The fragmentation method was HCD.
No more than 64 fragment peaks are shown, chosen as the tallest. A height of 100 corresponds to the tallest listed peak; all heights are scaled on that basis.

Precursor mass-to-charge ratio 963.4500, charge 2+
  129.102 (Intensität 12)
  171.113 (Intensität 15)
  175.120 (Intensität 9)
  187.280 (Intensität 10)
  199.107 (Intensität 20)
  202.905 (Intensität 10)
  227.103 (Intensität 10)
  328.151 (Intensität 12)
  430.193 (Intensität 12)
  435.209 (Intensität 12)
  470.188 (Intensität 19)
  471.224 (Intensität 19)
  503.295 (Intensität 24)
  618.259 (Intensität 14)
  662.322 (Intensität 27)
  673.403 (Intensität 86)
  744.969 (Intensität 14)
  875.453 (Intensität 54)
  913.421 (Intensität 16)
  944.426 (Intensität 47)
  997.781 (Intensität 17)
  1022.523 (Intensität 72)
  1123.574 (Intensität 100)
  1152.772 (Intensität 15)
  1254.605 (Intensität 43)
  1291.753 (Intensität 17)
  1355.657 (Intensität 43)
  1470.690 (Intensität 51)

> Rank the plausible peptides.
TPEQDTMTFSDGLTLNR [high]

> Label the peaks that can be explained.
175.120,y1+
503.295,y4+
673.403,y6+
875.453,y8+
1022.523,y9+
1123.574,y10+
1254.605,y11+
1355.657,y12+
1470.690,y13+
199.107,b2+
328.151,b3+
171.113,a2+
227.103,int(PE)
470.188,int(PEQD)

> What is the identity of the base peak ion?
It is y10+ at m/z 1123.574: the last 10 residues (TFSDGLTLNR), charge 1+.